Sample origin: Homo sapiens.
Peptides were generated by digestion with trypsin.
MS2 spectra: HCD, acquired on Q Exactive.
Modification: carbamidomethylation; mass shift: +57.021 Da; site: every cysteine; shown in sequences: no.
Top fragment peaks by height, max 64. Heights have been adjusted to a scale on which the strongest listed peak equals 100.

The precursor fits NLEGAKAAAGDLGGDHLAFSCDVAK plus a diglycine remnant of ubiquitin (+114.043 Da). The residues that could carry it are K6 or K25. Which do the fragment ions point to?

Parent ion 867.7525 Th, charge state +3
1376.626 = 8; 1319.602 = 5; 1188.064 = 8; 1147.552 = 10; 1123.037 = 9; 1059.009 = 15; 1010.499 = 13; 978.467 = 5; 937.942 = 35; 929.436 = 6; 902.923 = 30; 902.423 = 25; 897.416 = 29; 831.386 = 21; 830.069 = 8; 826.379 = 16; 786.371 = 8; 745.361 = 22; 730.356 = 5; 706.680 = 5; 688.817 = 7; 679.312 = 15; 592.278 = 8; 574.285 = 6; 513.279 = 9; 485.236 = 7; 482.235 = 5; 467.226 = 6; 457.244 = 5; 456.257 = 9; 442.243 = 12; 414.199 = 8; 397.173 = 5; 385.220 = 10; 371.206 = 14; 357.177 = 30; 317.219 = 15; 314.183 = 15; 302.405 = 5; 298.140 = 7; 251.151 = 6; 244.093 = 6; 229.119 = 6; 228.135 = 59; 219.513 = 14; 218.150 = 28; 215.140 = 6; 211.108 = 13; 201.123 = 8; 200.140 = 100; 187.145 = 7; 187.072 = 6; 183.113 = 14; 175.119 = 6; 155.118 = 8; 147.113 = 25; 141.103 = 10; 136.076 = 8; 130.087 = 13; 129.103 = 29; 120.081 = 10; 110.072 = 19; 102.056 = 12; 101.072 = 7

Evidence: y2 at 218.150, y8 at 897.416 and y19²⁺ at 937.942. Fits K6. Does not fit K25. The answer is K6, corresponding to NLEGAK[+114.0429]AAAGDLGGDHLAFSCDVAK.

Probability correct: 0.99
Ions assigned: y1 = 147.113 | y2 = 218.150 | y3 = 317.219 | y5 = 592.278 | y6 = 679.312 | y7 = 826.379 | y8 = 897.416 | y9 = 1010.499 | y10 = 1147.552 | y10²⁺ = 574.285 | y12 = 1319.602 | y13 = 1376.626 | y13²⁺ = 688.817 | y14²⁺ = 745.361 | y16²⁺ = 831.386 | y18²⁺ = 902.423 | y19²⁺ = 937.942 | y20²⁺ = 1059.009 | y22²⁺ = 1123.037 | b2 = 228.135 | b3 = 357.177 | b4 = 414.199 | b5 = 485.236 | y1-H2O = 129.103 | y1-NH3 = 130.087 | y2-NH3 = 201.123 | y19-NH3²⁺ = 929.436 | b2-NH3 = 211.108 | b4-NH3 = 397.173 | b5-H2O = 467.226 | a2 = 200.140 | a5 = 457.244 | internal-EG = 187.072 | internal-DL = 229.119 | internal-AGD = 244.093 | internal-HL = 251.151 | internal-AK[+114.0429] = 314.183 | internal-GAK[+114.0429] = 371.206 | internal-AK[+114.0429]A = 385.220 | internal-GAK[+114.0429]A = 442.243 | internal-AK[+114.0429]AA = 456.257 | immonium E = 102.056 | immonium H = 110.072 | immonium F = 120.081 | y18²⁺ isotope = 902.923